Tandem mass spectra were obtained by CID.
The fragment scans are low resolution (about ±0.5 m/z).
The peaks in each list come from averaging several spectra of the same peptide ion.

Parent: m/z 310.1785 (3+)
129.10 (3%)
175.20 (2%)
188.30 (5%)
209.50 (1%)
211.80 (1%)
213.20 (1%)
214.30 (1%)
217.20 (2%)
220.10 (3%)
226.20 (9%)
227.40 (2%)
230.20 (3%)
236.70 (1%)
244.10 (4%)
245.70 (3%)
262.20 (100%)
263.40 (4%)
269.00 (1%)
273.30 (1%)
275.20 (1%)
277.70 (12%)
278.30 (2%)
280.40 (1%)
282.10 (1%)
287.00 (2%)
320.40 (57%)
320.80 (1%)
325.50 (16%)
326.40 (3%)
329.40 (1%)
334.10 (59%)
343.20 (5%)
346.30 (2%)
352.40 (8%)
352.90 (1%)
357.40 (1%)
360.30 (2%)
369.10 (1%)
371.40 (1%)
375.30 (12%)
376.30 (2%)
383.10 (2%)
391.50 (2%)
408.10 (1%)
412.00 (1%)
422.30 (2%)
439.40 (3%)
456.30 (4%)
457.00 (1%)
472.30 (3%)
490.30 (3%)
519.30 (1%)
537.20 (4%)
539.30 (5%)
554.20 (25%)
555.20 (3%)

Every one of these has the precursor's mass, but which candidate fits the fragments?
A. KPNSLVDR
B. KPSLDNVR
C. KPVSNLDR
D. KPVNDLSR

D, KPVNDLSR. b and y ions matched in the spectrum: 5 for A, 4 for B, 7 for C and 14 for D.

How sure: confident
Ions assigned: 175.20 y1 +R; 262.20 y2 +S; 375.30 y3 +L; 188.30 y3^2; 490.30 y4 +D; 245.70 y4^2; 352.40 y6^2 +VN; 226.20 b2 +KP; 439.40 b4 +VN; 220.10 b4^2; 554.20 b5 +D; 277.70 b5^2; 334.10 b6^2 +L; 472.30 y4-18; 422.30 b4-17; 376.30 y3 M+1; 555.20 b5 M+1